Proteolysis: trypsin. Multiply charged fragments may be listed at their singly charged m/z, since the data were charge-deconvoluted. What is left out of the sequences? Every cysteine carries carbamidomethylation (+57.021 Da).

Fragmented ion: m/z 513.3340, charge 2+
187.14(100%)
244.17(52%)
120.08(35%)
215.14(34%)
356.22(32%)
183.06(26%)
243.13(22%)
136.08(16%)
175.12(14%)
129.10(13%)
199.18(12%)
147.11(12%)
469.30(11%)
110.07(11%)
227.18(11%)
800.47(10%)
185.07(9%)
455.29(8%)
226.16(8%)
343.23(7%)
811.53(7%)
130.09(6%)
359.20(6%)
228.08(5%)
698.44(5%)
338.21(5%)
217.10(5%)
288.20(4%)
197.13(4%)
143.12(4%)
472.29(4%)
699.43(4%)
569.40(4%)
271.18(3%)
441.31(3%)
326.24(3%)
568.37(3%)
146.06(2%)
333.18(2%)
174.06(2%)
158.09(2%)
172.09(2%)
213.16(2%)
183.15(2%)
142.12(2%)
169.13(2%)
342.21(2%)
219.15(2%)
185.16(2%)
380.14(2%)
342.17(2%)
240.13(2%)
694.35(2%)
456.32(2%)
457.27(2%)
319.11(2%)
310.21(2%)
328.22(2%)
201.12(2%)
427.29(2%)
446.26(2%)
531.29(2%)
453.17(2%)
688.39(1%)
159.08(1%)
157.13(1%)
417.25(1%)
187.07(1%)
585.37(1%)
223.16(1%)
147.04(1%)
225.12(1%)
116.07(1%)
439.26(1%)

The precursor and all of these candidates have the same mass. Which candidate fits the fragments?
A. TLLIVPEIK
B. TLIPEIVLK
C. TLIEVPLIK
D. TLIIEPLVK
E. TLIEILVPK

TLIEILVPK, choice E. The matched b and y ions number 6 for A, 5 for B, 7 for C, 7 for D and 10 for E.

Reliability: 99%
Assigned peaks: [(187.14, "a2"), (244.17, "y2"), (215.14, "b2"), (356.22, "LIE internal"), (243.13, "IE internal"), (129.10, "y1-H2O"), (199.18, "LI-CO internal"), (147.11, "y1"), (469.30, "LIEI internal"), (227.18, "LI internal"), (455.29, "EILV internal"), (226.16, "y2-H2O"), (343.23, "y3"), (811.53, "y7"), (130.09, "y1-NH3"), (698.44, "y6"), (338.21, "LIE-H2O internal"), (197.13, "b2-H2O"), (569.40, "y5"), (326.24, "ILV internal"), (213.16, "LV internal"), (185.16, "LV-CO internal"), (456.32, "y4"), (457.27, "b4"), (310.21, "b3-H2O"), (328.22, "b3"), (225.12, "IE-H2O internal"), (439.26, "b4-H2O")]